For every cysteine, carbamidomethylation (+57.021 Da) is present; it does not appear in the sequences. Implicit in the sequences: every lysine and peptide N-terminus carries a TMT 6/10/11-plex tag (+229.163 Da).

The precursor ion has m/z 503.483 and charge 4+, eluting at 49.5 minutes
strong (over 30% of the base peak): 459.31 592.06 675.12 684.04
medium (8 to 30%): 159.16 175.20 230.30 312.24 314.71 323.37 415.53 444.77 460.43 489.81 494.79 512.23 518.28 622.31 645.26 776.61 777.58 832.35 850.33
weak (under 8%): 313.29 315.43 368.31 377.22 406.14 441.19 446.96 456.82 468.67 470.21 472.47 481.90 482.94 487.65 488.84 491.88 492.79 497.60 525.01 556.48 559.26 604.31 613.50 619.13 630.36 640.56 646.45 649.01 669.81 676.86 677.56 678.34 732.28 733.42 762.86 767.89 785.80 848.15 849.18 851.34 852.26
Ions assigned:
* 159.16 = immonium W
* 175.20 = y1
* 230.30 = y3(2+)
* 312.24 = y2
* 323.37 = y4(2+)
* 415.53 = y6(2+)
* 459.31 = y3
* 518.28 = b7-H2O(2+) or y12(3+)
* 592.06 = b8(2+)
* 645.26 = y4
* 646.45 = y4 13C
* 675.12 = b10-H2O(2+)
* 684.04 = b10(2+)
* 776.61 = y12(2+)
* 850.33 = b12(2+)
Top candidate: DDGCYRGEPSWFHR - 0.99
Formula: C85[13C]4H124N25[15N]O26S | Bond coverage: 6 of 13 | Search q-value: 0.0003 | Source protein: Transgelin-3 (TAGLN3, Q9UI15) | Protein positions: 140-153

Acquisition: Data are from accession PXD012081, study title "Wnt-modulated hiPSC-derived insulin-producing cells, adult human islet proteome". The sample was prepared from Homo sapiens. Experimental condition: run type: fraction series; material: hiPSC-derived pancreatic endocrine cells and adult pancreatic islets (mixed in TMT pool); extract: basic pH reversed-phase peptide fraction. The digesting enzyme was trypsin. The fragmentation method was CID, and the measurements were made on Orbitrap Fusion. Low-resolution MS/MS; allow 0.5 m/z on fragment masses.